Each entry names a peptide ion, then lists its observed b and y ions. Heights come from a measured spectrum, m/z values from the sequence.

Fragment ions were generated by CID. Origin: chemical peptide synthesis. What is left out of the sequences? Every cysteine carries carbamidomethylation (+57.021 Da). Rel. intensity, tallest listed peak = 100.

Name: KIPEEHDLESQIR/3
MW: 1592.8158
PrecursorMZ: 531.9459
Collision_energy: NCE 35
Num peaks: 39
170.123 1 b3^2
175.119 2 y1
242.186 5 b2
252.150 1 y4^2
288.203 1 y2
299.166 1 b5^2
316.672 1 y5^2
339.239 1 b3
367.695 2 b6^2
373.214 1 y6^2
416.262 3 y3
425.209 7 b7^2
430.727 1 y7^2
468.282 4 b4
481.751 5 b8^2
499.257 3 y8^2
503.294 7 y4
546.272 3 b9^2
563.778 6 y9^2
589.788 1 b10^2
597.324 2 b5
628.299 2 y10^2
632.336 7 y5
653.817 1 b11^2
676.826 100 y11^2
710.359 2 b12^2
733.368 39 y12^2
734.383 8 b6
745.420 6 y6
849.410 1 b7
860.447 4 y7
962.494 1 b8
997.506 1 y8
1091.537 1 b9
1126.549 1 y9
1178.569 1 b10
1255.591 1 y10
1306.627 1 b11
1352.644 1 y11

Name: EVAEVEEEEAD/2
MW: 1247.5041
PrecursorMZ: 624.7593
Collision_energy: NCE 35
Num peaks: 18
205.082 4 y2
229.118 2 b2
300.155 7 b3
334.124 7 y3
429.198 12 b4
463.167 27 y4
528.266 37 b5
592.210 100 y5
657.309 26 b6
721.252 27 y6
786.352 23 b7
820.321 16 y7
915.394 12 b8
949.363 3 y8
1020.400 6 y9
1044.437 34 b9
1115.474 21 b10
1119.469 12 y10

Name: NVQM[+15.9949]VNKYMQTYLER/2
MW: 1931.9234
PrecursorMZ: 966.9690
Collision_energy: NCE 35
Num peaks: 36
304.162 4 y2
342.177 8 b3
417.246 5 y3
489.213 14 b4
497.245 2 b8^2
552.263 1 y8^2
580.309 19 y4
588.281 12 b5
616.311 4 y9^2
626.794 2 b10^2
673.332 5 y10^2
677.318 2 b11^2
681.357 28 y5
702.324 6 b6
758.850 4 b12^2
796.384 25 y12^2
809.415 34 y6
815.392 4 b13^2
830.419 8 b7
860.413 51 y13^2
879.913 4 b14^2
909.948 24 y14^2
940.456 81 y7
993.482 8 b8
1103.519 100 y8
1124.523 8 b9
1231.614 28 y9
1252.581 6 b10
1345.657 79 y10
1353.629 6 b11
1444.725 30 y11
1516.692 7 b12
1591.761 12 y12
1629.776 4 b13
1719.819 5 y13
1758.819 9 b14

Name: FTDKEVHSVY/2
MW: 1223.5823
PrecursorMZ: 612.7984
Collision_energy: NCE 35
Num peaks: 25
182.081 3 y1
249.123 10 b2
281.150 6 y2
311.148 1 b5^2
364.150 4 b3
367.179 1 y6^2
368.182 3 y3
429.211 17 b7^2
431.227 4 y7^2
472.727 60 b8^2
488.740 6 y8^2
492.245 4 b4
505.241 18 y4
522.261 90 b9^2
539.264 7 y9^2
604.309 100 y5
621.288 7 b5
720.356 18 b6
733.352 4 y6
857.415 30 b7
861.446 6 y7
944.447 11 b8
976.473 10 y8
1043.516 3 b9
1077.521 1 y9

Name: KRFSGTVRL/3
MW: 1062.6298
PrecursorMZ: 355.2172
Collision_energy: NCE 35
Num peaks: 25
132.102 7 y1
143.105 1 b2^2
194.139 12 y3^2
216.640 1 b3^2
244.663 27 y4^2
260.156 2 b4^2
273.174 5 y5^2
285.203 2 b2
288.203 33 y2
288.666 33 b5^2
316.690 22 y6^2
339.190 12 b6^2
387.271 100 y3
390.224 9 y7^2
432.272 3 b3
466.775 65 b8^2
468.275 86 y8^2
488.319 41 y4
519.304 1 b4
545.341 35 y5
576.325 2 b5
632.373 5 y6
677.373 1 b6
776.441 1 b7
779.441 1 y7

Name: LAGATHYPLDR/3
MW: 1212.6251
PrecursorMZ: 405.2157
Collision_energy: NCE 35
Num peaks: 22
175.119 3 y1
185.128 45 b2
242.150 3 b3
250.645 5 y4^2
276.150 2 b6^2
290.146 1 y2
313.187 2 b4
332.177 4 y5^2
357.682 10 b7^2
400.706 1 y6^2
414.235 1 b5
451.230 14 y7^2
462.751 1 b9^2
500.283 20 y4
520.264 3 b10^2
550.778 74 y10^2
551.294 100 b6
663.346 4 y5
714.357 1 b7
800.405 1 y6
811.410 1 b8
901.453 1 y7

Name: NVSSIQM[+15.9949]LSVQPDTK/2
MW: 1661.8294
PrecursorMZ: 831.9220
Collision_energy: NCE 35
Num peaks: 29
248.160 8 y2
301.151 2 b3
363.187 2 y3
388.183 1 b4
444.245 1 y8^2
460.240 100 y4
501.267 2 b5
581.792 1 y10^2
588.299 41 y5
629.325 5 b6
638.334 1 y11^2
681.850 2 y12^2
687.367 13 y6
725.366 24 y13^2
774.399 32 y7
776.361 7 b7
887.483 10 y8
889.445 16 b8
976.477 7 b9
1034.519 11 y9
1075.545 26 b10
1162.577 19 y10
1203.604 86 b11
1275.661 4 y11
1300.657 2 b12
1362.693 6 y12
1415.683 4 b13
1449.725 9 y13
1516.731 4 b14